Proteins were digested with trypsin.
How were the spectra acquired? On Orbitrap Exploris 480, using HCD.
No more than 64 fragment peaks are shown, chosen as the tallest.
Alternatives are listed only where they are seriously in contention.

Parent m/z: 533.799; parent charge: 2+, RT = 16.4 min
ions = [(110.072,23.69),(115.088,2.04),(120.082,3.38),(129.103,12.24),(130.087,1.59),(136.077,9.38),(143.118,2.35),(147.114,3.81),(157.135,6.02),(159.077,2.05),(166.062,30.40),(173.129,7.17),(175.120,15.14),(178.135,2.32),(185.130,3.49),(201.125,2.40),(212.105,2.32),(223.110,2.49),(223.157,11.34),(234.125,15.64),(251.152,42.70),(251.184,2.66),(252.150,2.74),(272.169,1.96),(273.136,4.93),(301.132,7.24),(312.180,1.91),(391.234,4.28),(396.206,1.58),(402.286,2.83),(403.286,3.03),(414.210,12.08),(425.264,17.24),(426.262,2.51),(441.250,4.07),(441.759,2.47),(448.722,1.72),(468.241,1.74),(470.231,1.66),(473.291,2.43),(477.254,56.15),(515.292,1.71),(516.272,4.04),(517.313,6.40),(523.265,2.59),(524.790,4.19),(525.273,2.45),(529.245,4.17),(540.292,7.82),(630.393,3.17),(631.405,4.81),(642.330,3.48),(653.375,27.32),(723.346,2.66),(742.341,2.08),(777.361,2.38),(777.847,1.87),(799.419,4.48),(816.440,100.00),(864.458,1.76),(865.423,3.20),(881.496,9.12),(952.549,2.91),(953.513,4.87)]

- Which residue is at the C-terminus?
  Arginine, written R.

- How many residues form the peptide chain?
  Residues: 8.

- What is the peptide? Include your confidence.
  IHYIDLHR
Assignment confidence: 99%
Also possible: none

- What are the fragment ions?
  175.120 y1; 312.180 y2; 425.264 y3; 540.292 y4; 653.375 y5; 816.440 y6; 477.254 y7²⁺; 251.152 b2; 642.330 b5; 523.265 y4-NH3; 799.419 y6-NH3; 396.206 b3-H2O; 223.157 a2; 524.790 parent-H2O²⁺; 273.136 int(HY-CO); 301.132 int(HY); 529.245 int(HYID); 110.072 immonium H; 136.077 immonium Y

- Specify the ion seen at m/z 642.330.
  The m/z 642.330 peak is b5, meaning the first 5 residues (IHYID), charge 1+.

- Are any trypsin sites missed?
  The peptide contains none.